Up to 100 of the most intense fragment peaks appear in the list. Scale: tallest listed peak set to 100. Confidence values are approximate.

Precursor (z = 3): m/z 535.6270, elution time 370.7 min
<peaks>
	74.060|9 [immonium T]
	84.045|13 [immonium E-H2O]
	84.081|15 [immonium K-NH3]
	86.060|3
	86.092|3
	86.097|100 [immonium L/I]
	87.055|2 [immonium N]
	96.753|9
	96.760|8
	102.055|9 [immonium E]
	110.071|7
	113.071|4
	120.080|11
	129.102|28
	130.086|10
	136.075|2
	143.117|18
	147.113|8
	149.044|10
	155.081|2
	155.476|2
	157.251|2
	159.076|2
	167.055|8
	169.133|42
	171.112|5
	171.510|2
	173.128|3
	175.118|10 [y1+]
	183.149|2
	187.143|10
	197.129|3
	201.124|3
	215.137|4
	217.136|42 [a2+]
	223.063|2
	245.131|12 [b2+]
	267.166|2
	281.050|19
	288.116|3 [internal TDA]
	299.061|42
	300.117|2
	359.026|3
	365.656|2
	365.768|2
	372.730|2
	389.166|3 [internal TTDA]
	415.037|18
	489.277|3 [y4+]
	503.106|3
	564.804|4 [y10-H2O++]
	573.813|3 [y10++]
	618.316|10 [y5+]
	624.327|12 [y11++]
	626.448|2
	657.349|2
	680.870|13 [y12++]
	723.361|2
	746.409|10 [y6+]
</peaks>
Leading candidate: LMLTTDALKESNLR
Match confidence: 99%
PTMs: none
Elemental formula: C68H121N19O23S
Explained intensity: 46%
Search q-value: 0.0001
Protein match: Fimbrin (TRIADDRAFT_59479, B3S5U5)
Protein positions: 313-326
Observed mass: 1603.859 Da

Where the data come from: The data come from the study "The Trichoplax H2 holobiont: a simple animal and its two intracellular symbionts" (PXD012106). Taxon: Trichoplax sp. H2. The sample: material: whole animals. Digestion of the proteins employed trypsin. Acquisition details: instrument Q Exactive, fragmentation HCD.